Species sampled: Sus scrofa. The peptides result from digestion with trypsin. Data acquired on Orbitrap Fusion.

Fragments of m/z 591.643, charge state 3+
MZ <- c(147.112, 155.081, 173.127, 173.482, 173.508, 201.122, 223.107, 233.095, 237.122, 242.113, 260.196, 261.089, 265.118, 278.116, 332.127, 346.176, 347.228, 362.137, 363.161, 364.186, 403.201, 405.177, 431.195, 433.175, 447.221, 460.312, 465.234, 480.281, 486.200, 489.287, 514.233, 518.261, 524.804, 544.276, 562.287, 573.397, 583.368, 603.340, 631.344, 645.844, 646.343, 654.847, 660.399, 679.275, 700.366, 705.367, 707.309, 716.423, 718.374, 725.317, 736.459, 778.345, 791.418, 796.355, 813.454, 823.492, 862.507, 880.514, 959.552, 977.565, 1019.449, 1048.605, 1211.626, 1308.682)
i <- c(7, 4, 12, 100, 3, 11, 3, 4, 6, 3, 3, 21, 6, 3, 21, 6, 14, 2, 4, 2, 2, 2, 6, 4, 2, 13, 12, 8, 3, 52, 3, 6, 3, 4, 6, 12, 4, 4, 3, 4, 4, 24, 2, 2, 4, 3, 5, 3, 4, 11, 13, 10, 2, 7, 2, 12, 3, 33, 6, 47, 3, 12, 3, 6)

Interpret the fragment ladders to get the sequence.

The neutral mass of the precursor (m/z 591.643, 3+) is 1771.907 Da.

y ions read from the C-terminal end; the starting point is water plus a proton (19.018):
y1 147.112: +128.094 = K
y2 260.196: +113.084 = L/I
y3 347.228: +87.032 = S
y4 460.312: +113.084 = L/I
y5 573.397: +113.085 = L/I
y6 736.459: +163.062 = Y
y7 823.492: +87.033 = S
y8 880.514: +57.022 = G
y9 977.565: +97.051 = P
y10 1048.605: +71.040 = A
y11 1211.626: +163.021 = M(+31.99)
y12 1308.682: +97.056 = P
Going from the last y ion to the whole peptide (MH+): 464.23 = a gap (residues unknown)

The b-ion series, read from the N-terminus, with a start of 1.007 (one proton):
b2 201.122: +200.115 = a mass that would fit L/I + S, or T + V
b3 364.186: +163.064 = Y
b4 465.234: +101.048 = T
b5 562.287: +97.053 = P
b6 725.317: +163.030 = M(+31.99)
b7 796.355: +71.038 = A

Putting the steps together: <200.115>YTPM[Dioxidation]APGSYLLSLK. This is not a full sequence. I and L are not distinguished.

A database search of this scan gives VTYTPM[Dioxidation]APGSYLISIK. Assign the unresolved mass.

VT weighs 200.116, for the gap of 200.115.
The whole peptide comes to 1771.907 Da, against 1771.907 measured.

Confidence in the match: good
Identified fragments:
147.112	y1
155.081	internal PG
173.127	a2
201.122	b2
233.095	internal PM[Dioxidation]-CO
237.122	internal TY-CO
242.113	internal PGS
260.196	y2
261.089	internal PM[Dioxidation]
265.118	internal TY
332.127	internal PM[Dioxidation]A
346.176	b3-H2O
347.228	y3
362.137	internal TPM[Dioxidation]
364.186	b3
405.177	internal PGSY
433.175	internal TPM[Dioxidation]A
447.221	b4-H2O
460.312	y4
465.234	b4
480.281	y9-H2O++
486.200	internal PM[Dioxidation]APG
489.287	y9++
518.261	internal PGSYL
524.804	y10++
544.276	b5-H2O
562.287	b5
573.397	y5
631.344	internal PGSYLI
645.844	y12-H2O++
646.343	y12-H2O++ M+1
654.847	y12++
705.367	y13++
707.309	b6-H2O
725.317	b6
736.459	y6
778.345	b7-H2O
796.355	b7
823.492	y7
862.507	y8-H2O
880.514	y8
959.552	y9-H2O
977.565	y9
1019.449	b10-H2O
1048.605	y10
1211.626	y11
1308.682	y12